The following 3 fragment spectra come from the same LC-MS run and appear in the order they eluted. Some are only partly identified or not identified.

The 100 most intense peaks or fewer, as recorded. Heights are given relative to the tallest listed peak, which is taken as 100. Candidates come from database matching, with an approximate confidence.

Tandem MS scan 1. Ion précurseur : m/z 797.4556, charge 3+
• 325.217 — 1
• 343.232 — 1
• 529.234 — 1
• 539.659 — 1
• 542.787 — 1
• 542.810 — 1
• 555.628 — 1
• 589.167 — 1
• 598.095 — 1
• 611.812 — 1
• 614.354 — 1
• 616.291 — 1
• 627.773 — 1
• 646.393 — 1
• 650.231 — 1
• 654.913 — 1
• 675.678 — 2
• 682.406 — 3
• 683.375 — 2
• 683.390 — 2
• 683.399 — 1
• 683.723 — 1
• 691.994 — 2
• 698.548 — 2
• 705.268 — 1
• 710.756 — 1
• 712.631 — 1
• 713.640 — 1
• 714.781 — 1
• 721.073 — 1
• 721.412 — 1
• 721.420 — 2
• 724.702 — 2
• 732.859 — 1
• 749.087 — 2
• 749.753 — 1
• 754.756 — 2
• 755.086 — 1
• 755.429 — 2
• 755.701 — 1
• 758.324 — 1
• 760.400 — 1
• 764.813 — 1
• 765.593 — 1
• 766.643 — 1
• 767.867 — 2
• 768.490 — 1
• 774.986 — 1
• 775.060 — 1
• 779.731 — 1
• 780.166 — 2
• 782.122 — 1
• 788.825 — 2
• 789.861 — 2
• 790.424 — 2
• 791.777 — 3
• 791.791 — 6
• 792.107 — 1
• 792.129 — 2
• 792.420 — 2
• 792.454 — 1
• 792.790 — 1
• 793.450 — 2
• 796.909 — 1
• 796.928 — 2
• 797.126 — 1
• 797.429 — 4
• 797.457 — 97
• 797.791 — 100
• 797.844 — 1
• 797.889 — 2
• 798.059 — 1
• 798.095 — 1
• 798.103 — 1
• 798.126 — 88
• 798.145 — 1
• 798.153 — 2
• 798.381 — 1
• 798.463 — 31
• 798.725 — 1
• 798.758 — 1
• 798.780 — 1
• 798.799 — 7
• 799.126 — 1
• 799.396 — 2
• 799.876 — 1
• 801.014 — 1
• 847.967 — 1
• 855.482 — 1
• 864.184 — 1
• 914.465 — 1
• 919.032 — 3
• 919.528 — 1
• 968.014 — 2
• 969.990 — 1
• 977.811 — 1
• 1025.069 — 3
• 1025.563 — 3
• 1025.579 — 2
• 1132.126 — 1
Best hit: KTLPQKIQELKASQDKHREL
Estimated probability: 0.60
Alternative assignments: anything else, 0.40
Annotation:
682.41 → y5
847.97 → y14^2
683.38 → y17^3
721.07 → y18^3
754.76 → y19^3
343.23 → b3
919.03 → b16^2
325.22 → b3-18
791.78 → p-17^3
797.46 → p^3
721.41 → y18^3 M+1
755.09 → y19^3 M+1
792.11 → p-17^3 M+1
797.79 → p^3 M+1
919.53 → b16^2 M+1

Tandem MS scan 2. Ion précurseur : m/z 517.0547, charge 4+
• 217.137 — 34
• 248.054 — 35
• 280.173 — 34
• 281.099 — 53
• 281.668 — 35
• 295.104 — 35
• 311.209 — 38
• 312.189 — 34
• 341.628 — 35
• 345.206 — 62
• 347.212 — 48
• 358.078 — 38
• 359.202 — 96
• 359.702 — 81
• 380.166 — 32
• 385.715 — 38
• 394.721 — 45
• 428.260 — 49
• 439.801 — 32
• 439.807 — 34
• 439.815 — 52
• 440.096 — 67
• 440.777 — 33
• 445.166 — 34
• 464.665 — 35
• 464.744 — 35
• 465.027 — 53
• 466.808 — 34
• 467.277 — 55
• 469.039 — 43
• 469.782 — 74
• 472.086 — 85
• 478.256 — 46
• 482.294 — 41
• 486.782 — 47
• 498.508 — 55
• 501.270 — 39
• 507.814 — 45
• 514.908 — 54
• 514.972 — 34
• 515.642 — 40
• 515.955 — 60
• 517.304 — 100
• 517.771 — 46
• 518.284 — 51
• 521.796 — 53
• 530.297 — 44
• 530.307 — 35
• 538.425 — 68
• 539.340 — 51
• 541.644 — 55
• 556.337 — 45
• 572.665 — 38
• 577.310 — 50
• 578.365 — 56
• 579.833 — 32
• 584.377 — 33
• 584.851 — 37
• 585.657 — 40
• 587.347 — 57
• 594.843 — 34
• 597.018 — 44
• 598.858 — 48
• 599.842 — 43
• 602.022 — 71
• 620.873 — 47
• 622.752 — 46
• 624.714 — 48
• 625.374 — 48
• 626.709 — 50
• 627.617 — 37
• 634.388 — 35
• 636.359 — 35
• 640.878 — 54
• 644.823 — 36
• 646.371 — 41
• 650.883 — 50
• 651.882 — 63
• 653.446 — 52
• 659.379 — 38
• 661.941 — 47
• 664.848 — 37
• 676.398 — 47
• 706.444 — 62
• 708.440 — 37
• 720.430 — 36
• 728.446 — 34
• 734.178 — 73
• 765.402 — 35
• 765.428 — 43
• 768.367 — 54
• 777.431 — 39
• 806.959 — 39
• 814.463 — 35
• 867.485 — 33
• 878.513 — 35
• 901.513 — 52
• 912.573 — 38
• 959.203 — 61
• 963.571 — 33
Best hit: SRAKHHAISAKLNKPFLF
Estimated probability: 0.90
PTMs: none; Intensity explained: 14%; Order taken from the database: S1-K4, S9-A10, N13-K14, P15-F18
Annotation:
765.43 → y6
878.51 → y7
541.64 → y14^3
359.20 → b6^2
394.72 → b7^2
901.51 → b8
530.30 → b10^2
650.88 → b12^2
514.97 → b14^3
867.49 → y15-17^2
281.67 → b5-18^2
385.72 → b7-18^2
359.70 → b6^2 M+1

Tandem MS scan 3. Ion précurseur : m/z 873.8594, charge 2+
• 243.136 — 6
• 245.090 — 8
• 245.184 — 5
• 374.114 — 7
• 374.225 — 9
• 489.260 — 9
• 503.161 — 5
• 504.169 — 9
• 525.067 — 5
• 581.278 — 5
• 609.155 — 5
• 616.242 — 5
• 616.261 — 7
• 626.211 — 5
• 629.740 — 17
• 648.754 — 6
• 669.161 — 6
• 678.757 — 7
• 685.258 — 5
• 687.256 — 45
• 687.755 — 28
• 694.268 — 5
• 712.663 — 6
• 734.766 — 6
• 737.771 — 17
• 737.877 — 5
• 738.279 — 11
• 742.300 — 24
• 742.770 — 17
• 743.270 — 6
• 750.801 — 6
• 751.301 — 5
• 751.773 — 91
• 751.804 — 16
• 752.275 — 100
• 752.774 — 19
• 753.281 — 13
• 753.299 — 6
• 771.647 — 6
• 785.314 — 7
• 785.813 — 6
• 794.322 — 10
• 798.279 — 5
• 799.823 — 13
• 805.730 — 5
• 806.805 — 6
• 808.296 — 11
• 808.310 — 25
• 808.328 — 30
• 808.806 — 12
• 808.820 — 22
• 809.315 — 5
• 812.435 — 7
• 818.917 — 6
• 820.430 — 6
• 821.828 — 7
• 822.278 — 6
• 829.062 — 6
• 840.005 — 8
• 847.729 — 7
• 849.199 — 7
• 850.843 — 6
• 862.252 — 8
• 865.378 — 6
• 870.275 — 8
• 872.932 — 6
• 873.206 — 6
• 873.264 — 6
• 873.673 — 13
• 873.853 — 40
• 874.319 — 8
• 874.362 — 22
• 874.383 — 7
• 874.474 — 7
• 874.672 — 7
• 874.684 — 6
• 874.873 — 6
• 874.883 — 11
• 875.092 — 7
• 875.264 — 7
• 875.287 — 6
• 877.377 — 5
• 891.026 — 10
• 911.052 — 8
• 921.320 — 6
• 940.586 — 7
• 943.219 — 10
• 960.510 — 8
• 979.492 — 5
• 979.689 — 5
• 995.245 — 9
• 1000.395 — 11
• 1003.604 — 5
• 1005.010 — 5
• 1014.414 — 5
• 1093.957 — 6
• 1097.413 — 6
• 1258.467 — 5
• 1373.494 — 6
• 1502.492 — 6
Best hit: DPREDEEEEEDELL
Estimated probability: 0.99
PTMs: none; Intensity explained: 41%; Order taken from the database: D1-E6
Annotation:
245.18 → y2
374.23 → y3
489.26 → y4
742.30 → b6
1000.40 → b8
1258.47 → b10
629.74 → b10^2
1373.49 → b11
687.26 → b11^2
751.77 → b12^2
808.31 → b13^2
742.77 → b12-18^2
503.16 → int. EDEE
687.76 → b11^2 M+1
743.27 → b12-18^2 M+1
752.28 → b12^2 M+1
752.77 → b12^2 M+2
753.28 → b12^2 M+3
808.81 → b13^2 M+1

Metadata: Organism(s): Mus musculus. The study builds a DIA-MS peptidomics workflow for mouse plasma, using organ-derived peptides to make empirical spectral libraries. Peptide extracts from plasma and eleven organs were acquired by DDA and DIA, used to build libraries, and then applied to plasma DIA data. The sample: material: liver; extract: endogenous peptide extract. These are peptides measured without any protease digest. The instrument used was timsTOF HT.